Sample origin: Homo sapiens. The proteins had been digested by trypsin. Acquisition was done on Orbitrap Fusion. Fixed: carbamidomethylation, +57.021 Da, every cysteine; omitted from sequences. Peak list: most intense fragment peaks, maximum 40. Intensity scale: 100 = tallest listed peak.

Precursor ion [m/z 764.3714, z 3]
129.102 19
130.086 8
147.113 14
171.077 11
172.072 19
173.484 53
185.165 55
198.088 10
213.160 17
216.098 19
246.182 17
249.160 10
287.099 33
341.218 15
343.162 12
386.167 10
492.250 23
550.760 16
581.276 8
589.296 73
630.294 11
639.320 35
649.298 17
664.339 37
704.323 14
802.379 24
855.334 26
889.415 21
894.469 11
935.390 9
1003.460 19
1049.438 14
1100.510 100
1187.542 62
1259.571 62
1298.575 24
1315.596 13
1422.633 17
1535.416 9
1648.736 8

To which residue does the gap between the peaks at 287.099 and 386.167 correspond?
Peak-to-peak difference 99.068; matches valine (V), residue mass 99.068.

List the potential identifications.
NGDVIELKYPLNCADPTSER
Confidence: 99%
Also possible: n/a

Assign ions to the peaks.
y(5)	589.296
y(6)	704.323
y(8)	935.390
y(9)	1049.438
y(11)	1259.571
y(11)++	630.294
y(12)	1422.633
b(2)	172.072
b(3)	287.099
b(4)	386.167

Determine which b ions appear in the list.
b2, b3 and b4.

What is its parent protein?
Tyrosine-protein phosphatase non-receptor type 11 (PTPN11, Q06124), residues 92 to 111.

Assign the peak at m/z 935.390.
The ion y(8) accounts for m/z 935.390: the last 8 residues (CADPTSER), charge 1+.